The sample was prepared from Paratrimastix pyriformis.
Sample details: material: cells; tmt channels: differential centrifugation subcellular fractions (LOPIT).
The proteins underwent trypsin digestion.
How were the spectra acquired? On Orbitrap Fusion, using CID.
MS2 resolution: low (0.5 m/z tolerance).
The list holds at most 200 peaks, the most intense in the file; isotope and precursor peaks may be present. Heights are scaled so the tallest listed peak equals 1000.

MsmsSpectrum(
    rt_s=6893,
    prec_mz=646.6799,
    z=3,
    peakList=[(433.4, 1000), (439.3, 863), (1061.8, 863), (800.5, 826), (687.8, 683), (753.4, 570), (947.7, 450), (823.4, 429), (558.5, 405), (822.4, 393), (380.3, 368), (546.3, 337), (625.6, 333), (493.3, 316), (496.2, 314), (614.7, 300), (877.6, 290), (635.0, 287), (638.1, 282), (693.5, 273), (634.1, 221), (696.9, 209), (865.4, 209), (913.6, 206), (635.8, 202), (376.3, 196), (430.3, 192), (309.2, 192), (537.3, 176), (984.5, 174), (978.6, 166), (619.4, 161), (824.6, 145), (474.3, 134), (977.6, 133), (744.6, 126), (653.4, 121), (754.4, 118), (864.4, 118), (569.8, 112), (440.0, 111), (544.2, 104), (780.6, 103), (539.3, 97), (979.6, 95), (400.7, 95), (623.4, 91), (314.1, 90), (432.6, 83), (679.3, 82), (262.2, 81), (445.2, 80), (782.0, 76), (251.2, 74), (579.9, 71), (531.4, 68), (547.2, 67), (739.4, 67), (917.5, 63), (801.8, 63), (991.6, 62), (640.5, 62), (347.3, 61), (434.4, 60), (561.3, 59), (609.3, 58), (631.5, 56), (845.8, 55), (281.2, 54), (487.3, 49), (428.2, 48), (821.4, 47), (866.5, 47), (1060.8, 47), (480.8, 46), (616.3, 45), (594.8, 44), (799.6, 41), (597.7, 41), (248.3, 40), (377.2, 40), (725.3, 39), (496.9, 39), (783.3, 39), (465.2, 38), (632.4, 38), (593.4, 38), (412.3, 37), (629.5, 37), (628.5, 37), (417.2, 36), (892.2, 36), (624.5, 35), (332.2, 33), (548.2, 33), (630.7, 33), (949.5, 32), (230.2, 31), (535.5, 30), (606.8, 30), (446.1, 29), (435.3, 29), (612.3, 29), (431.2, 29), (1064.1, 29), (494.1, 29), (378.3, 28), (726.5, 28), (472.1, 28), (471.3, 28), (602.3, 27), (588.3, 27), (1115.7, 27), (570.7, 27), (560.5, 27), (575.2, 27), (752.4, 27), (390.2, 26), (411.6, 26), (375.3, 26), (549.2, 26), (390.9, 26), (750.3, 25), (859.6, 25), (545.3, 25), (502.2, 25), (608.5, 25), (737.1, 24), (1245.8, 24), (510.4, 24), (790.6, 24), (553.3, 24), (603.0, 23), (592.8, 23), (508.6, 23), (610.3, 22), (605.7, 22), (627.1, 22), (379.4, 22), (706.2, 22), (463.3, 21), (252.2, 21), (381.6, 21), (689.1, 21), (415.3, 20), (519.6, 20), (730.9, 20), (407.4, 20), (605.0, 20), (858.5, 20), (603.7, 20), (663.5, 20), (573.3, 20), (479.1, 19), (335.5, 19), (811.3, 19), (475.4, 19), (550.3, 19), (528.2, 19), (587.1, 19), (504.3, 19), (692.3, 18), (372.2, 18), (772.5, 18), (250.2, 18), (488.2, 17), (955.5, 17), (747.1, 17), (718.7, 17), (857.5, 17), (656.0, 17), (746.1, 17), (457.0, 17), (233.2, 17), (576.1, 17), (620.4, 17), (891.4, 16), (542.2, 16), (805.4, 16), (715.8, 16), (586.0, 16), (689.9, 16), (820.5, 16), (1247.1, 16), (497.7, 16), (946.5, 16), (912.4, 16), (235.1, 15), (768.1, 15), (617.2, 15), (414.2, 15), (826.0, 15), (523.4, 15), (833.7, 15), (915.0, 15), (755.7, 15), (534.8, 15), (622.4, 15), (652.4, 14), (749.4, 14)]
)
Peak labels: y1 +K[TMT6plex] (376.3) | y2 +G (433.4) | y3 +I (546.3) | y4 +M[Oxidation] (693.5) | y5 +S (780.6) | y6 +P (877.6) | y6^2 (439.3) | y7 +N (991.6) | y7^2 (496.2) | y8^2 +F (569.8) | b1 +[TMT6plex]-C[Carbamidomethyl] (390.2) | b5 (800.5) | b5^2 (400.7) | b6^2 +F (474.3) | b9 +NPS (1245.8) | b9^2 (623.4) | b10^2 +M[Oxidation] (696.9) | b11^2 +I (753.4) | b10-H2O^2 (687.8) | b11-H2O^2 (744.6) | y1+i (377.2) | y2+i (434.4) | y3+i (547.2)
Candidate: [TMT6plex]-C[Carbamidomethyl]PEALFNPSM[Oxidation]IGK[TMT6plex]
Probability: 0.99
Modified residues: a TMT 6/10/11-plex tag on the N-terminus, carbamidomethylation on C1, oxidation on M10 and a TMT 6/10/11-plex tag on K13; Monoisotopic mass: 1937.0156 Da; Share of listed intensity explained: 35%; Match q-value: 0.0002; Protein match: Actin 2 (PAPYR_5869, A0ABQ8UGT6); Location: 344-356; Stretches of unproven order: P2-L5